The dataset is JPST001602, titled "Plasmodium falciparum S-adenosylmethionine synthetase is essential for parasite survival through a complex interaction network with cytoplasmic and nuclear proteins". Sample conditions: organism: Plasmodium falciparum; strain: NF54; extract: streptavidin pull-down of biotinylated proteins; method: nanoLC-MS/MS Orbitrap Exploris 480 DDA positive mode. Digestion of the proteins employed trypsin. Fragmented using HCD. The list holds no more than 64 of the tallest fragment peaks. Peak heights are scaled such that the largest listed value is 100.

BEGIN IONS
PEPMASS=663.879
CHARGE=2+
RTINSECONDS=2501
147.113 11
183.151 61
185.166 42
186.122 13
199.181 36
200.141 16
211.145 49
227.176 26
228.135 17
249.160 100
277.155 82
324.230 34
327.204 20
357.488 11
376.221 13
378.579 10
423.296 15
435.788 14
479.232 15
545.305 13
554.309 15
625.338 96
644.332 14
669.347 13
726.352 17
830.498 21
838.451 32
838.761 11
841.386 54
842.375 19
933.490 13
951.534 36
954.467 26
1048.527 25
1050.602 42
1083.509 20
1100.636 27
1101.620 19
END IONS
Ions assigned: {"y1": 147.113, "y5": 625.338, "y7": 838.451, "y8": 951.534, "y9": 1050.602, "b2": 277.155, "b3": 376.221, "a2": 249.160, "int. VIN": 327.204, "int. PSFF": 479.232}
Leading candidate: IYVINVPSFFK (0.99)
Modified residues: none
Elemental formula: C67H99N13O15
Monoisotopic mass: 1325.7384 Da
Matched intensity: 41%
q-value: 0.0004
Measured neutral mass: 1325.743 Da
Residues the ladder does not order: I1-Y2, N5-V6, P7-F10